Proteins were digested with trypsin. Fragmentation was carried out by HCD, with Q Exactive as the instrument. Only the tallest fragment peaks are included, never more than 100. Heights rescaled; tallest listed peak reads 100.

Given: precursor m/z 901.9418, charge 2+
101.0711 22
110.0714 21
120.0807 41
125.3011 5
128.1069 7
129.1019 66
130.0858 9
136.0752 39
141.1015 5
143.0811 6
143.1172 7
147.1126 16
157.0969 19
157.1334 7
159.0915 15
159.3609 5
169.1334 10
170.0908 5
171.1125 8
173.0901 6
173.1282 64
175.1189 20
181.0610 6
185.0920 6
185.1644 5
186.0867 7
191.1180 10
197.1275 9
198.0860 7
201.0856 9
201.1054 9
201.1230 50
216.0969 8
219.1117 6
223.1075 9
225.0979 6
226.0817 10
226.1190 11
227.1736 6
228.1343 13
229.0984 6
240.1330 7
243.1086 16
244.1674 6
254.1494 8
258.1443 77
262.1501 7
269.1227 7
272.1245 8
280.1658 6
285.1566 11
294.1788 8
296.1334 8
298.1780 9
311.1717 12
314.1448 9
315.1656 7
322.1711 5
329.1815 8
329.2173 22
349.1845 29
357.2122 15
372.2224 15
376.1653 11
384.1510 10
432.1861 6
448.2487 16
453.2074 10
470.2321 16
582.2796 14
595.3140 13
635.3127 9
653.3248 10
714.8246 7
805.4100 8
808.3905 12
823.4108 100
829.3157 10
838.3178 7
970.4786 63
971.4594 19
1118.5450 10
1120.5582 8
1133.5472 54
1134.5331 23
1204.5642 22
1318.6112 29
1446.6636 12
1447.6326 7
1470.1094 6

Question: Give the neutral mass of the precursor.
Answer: Evaluating 2 × (m/z − 1.00728) gives 1801.869 Da.

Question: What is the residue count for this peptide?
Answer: Residue count: 16.

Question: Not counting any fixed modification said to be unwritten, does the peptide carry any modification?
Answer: None to report.

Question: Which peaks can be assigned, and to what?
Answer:
ion	m/z
y1 +R	175.12
y2 +S	262.15
y3 +S	349.18
y4 +V	448.25
y5 +F	595.31
y7 +PM	823.41
y8 +F	970.48
y9 +Y	1133.55
y10 +A	1204.56
y11 +N	1318.61
y12 +Q	1446.66
b2 +SI	201.12
b3 +G	258.14
b4 +V	357.21
y7-H2O	805.41
b3-H2O	240.13
b6-NH3	582.28
b7-NH3	653.32
a2	173.13
a4	329.22
int(GV-CO)	129.10
int(IG-CO)	143.12
int(GV)	157.10
int(IG)	171.11
int(NA)	186.09
int(PM-CO)	201.11
int(VQ)	228.13
int(PM)	229.10
int(QN)	243.11
int(GVQ)	285.16
int(QNA)	314.14
int(FPM)	376.17
imm. Q	101.07
imm. F	120.08
imm. Y	136.08

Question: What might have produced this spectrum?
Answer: SIGVQNAYFPMFVSSR - very likely

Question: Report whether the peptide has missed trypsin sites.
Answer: Missed cleavages: none.

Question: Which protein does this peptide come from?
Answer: proline--tRNA ligase (DASC09_036560, A0AAV5QP41, Saccharomycopsis crataegensis), residues 233 to 248.

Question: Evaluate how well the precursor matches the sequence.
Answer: The calculated m/z comes out at 901.9483, for an error of -7.3 ppm.

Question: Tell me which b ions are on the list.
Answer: b2, b3 and b4.